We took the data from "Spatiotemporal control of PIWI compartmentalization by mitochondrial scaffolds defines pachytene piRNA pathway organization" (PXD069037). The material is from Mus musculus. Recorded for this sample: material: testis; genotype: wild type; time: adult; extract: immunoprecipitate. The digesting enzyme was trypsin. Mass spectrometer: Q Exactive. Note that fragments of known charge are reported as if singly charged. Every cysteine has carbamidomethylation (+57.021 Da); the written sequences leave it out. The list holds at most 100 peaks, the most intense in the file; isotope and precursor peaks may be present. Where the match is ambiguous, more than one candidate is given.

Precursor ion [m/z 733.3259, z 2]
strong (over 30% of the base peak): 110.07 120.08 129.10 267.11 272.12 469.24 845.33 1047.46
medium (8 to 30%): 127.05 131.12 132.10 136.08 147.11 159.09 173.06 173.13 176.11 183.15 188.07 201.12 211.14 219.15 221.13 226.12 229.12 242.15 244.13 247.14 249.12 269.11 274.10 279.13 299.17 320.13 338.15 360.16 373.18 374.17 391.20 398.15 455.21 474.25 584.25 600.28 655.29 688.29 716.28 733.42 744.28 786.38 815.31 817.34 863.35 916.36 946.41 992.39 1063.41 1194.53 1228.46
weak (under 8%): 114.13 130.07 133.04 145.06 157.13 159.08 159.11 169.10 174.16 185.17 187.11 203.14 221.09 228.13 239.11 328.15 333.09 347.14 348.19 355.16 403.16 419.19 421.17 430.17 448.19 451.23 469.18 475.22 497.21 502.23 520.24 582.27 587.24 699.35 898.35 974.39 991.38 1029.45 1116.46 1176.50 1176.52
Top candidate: GDVFTCSVMHEAL
Reliability: secure
Competing matches: -
PTMs: only the fixed ones
Monoisotopic mass: 1464.6377 Da
Precursor error: -0.3 ppm
Cleavages seen: 10 of 12
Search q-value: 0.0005
Fragment ions: {"272.12": "b3", "120.08": "immonium F", "469.24": "y4", "1047.46": "y9", "110.07": "immonium H", "946.41": "y8", "600.28": "y5", "398.15": "internal MHE", "244.13": "a3", "786.38": "y7", "1194.53": "y10", "132.10": "y1", "173.06": "b2", "338.15": "internal HEA", "455.21": "internal SVMH", "391.20": "a4", "502.23": "b5-H2O", "419.19": "b4", "133.04": "immonium C(cam)", "145.06": "a2", "520.24": "b5", "203.14": "y2", "1116.46": "b10-H2O", "347.14": "internal CSV", "1176.52": "y10-H2O", "699.35": "y6", "348.19": "internal VFT", "1029.45": "y9-H2O", "451.23": "y4-H2O", "448.19": "internal TCSV", "582.27": "y5-H2O"}